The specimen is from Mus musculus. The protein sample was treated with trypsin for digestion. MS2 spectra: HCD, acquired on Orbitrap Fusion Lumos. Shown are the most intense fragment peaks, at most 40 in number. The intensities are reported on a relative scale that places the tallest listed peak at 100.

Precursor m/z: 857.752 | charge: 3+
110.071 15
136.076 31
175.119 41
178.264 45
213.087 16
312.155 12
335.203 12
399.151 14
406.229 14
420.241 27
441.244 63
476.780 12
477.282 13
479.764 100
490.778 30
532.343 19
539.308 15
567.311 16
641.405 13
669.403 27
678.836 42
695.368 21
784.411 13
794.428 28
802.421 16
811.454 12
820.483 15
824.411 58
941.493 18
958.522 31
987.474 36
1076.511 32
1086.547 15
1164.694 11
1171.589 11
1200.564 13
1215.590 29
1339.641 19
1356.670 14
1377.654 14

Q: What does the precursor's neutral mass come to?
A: 2570.234 Da [(m/z − 1.00728) × 3].

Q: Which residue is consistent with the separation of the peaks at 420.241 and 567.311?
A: Gap: 147.070 | Match: phenylalanine (F) | Residue mass: 147.068

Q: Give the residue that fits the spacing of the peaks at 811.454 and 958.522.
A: The gap comes to 147.068. The residue that fits is phenylalanine (F), residue mass 147.068.

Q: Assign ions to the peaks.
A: 136.08 -> imm. Y, 175.12 -> y1, 399.15 -> internal PGED, 406.23 -> y7 2+, 420.24 -> b1, 479.76 -> y8 2+, 567.31 -> b2, 678.84 -> y12 2+, 695.37 -> b3, 794.43 -> y7-NH3, 811.45 -> y7, 824.41 -> b4, 941.49 -> y8-NH3, 958.52 -> y8, 987.47 -> b5, 1076.51 -> y18 2+, 1086.55 -> b6, 1215.59 -> b7, 1339.64 -> y12-NH3, 1356.67 -> y12

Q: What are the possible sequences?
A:
#1 [+304.2071]-DFQEYVEPGEDFPASPQRR - 99%

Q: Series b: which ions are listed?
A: b1, b2, b3, b4, b5, b6 and b7.